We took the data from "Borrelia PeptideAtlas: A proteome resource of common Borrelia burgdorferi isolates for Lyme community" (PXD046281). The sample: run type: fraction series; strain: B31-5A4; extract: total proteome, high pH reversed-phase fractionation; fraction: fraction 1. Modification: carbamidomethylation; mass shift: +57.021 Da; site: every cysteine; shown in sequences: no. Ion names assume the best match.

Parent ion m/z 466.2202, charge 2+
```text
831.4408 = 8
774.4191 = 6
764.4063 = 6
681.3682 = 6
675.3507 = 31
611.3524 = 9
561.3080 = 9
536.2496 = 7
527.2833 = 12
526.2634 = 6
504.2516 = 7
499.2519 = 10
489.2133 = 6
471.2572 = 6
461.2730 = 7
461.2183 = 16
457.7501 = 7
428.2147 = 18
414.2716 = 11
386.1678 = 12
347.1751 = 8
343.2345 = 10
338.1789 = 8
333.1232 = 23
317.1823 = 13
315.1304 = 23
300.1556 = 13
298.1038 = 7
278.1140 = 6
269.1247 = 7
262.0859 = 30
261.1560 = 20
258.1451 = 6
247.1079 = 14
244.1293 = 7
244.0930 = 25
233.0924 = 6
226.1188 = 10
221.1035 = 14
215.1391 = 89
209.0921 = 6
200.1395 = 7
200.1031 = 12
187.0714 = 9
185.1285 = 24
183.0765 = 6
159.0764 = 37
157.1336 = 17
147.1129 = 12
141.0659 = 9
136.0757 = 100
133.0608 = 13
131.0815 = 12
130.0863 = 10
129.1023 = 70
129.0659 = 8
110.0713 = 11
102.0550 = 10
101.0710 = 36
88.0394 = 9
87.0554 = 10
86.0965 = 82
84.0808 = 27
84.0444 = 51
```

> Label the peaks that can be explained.
b2 +QA at 200.1031, b3 +N(deam) at 315.1304, b4 +A at 386.1678, b5 +L at 499.2519, b2-NH3 at 183.0765, b3-NH3 at 298.1038, a1 at 101.0710, a5 at 471.2572, E-H2O immonium at 84.0444, L/I immonium at 86.0965, D immonium at 88.0394, E immonium at 102.0550

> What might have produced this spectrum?
QAN(deam)ALGLED
Reliability: very likely
Could also be: Q(deam)ANALGLED - long shot

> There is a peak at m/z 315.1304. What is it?
m/z 315.1304 is due to b3, that is, the first 3 residues (QAN), charge 1+.